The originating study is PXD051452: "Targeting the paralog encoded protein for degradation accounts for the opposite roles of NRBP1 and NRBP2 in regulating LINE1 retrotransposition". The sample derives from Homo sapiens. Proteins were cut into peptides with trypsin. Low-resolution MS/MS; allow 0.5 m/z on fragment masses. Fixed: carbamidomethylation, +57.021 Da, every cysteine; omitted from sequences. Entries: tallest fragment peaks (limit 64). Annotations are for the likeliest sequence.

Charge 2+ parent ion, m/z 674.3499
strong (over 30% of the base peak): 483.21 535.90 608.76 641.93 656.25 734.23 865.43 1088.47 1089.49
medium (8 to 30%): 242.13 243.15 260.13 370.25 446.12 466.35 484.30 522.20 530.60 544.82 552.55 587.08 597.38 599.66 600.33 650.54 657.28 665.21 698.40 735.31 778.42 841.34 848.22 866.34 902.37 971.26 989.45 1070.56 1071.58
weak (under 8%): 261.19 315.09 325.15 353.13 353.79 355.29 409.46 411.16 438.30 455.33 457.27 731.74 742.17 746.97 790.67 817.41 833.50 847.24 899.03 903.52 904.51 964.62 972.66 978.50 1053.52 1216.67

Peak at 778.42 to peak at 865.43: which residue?
That is a gap of 87.01, so it matches serine (S) (residue mass 87.03).

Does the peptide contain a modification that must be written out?
Yep: oxidation on M9.

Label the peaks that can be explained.
* 260.13 = y2
* 446.12 = y4
* 778.42 = y7
* 865.43 = y8
* 978.50 = y9
* 242.13 = b2
* 370.25 = b4
* 483.21 = b5
* 698.40 = b7
* 902.37 = b9
* 989.45 = b10
* 1088.47 = b11
* 1216.67 = b12
* 353.13 = b4-NH3
* 466.35 = b5-NH3
* 1070.56 = b11-H2O
* 1071.58 = b11-NH3
* 455.33 = a5
* 665.21 = p-H2O^2+
* 484.30 = b5 isotope
* 866.34 = y8 isotope
* 903.52 = b9 isotope
* 1089.49 = b11 isotope

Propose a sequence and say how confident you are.
QIGAISQGM[Oxidation]SVQL
Conf.: high, 99%